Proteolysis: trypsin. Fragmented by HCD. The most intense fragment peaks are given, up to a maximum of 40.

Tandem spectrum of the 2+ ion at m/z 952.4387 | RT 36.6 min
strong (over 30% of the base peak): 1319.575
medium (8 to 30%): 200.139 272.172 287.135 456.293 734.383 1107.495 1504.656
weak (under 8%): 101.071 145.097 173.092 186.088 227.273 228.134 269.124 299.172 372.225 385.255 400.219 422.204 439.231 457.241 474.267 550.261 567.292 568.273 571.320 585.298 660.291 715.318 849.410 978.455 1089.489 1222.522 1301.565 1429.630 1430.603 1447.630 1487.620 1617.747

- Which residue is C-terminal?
  Residue: arginine (R).

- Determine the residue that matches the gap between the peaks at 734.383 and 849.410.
  Between the peaks lies a gap of 115.027, matching aspartate (D), for which the residue mass is 115.027.

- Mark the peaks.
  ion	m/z
y2 +PR	272.172
y3 +I	385.255
y4 +A	456.293
y5 +D	571.320
y6 +Y	734.383
y7 +D	849.410
y8 +E	978.455
y9 +E	1107.495
y10 +D	1222.522
y11 +P	1319.575
y11++	660.291
y12 +Q	1447.630
y13 +G	1504.656
y14 +L	1617.747
b2 +TA	173.092
b3 +N	287.135
b4 +L	400.219
b5 +G	457.241
b6 +Q	585.298
y9-H2O	1089.489
y11-H2O	1301.565
y12-H2O	1429.630
y12-NH3	1430.603
y12-H2O++	715.318
y13-NH3	1487.620
b3-H2O	269.124
b5-H2O	439.231
b6-H2O	567.292
b6-NH3	568.273
a2	145.097
a4	372.225
int. AN	186.088
int. NL-CO	200.139
int. NL	228.134
int. ANL	299.172
immonium Q	101.071

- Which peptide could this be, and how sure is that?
  TANLGQPDEEDYDAIPR
Probability: 99%
Not ruled out: nothing close

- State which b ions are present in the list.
  b2, b3, b4, b5 and b6.

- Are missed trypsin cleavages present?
  Missed cleavages: none.

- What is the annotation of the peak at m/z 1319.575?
  m/z 1319.575, ion y11, the last 11 residues (PDEEDYDAIPR), charge 1+.

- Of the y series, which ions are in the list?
  y2, y3, y4, y5, y6, y7, y8, y9, y10, y11, y12, y13 and y14.